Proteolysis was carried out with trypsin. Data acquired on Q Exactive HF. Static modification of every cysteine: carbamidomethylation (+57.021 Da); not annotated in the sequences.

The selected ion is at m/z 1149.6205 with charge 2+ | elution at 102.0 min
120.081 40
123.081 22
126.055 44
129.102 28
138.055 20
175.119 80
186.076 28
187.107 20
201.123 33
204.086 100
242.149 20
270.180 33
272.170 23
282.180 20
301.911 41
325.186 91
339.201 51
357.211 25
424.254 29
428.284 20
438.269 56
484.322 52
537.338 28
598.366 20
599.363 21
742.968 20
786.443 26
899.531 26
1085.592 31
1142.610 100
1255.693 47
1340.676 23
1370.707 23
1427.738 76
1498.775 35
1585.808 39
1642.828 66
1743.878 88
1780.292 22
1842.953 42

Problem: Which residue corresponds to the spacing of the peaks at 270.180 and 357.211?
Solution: With a residue mass of 87.032, serine (S) matches the gap of 87.031.

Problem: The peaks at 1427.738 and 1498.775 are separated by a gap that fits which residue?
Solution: For a gap of 71.037, the match is alanine (A), with residue mass 71.037.

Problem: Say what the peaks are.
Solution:
- a2, 129.102
- y1, 175.119
- int. SV, 187.107
- int. LS, 201.123
- b3, 270.180
- int. NPI, 325.186
- b4-H2O, 339.201
- b4, 357.211
- int. NPIV, 424.254
- b5-H2O, 438.269
- y4, 484.322
- b6-H2O, 537.338
- y5, 598.366
- y7, 786.443
- y8, 899.531
- y10, 1085.592
- y11, 1142.610
- y12, 1255.693
- y13, 1370.707
- y14, 1427.738
- y15, 1498.775
- y16, 1585.808
- y17, 1642.828
- y18, 1743.878
- y19, 1842.953

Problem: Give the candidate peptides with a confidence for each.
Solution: GVLSVVTGSAGDIGGELTSNPIVR - 0.99

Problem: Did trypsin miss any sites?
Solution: Zero.

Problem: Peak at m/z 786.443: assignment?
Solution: Ion: y7. m/z: 786.443. Corresponds to the last 7 residues (TSNPIVR), charge 1+.

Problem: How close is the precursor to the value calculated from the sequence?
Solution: Theoretical m/z 1149.6186; mass error +1.6 ppm.

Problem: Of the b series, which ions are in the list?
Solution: b3 and b4.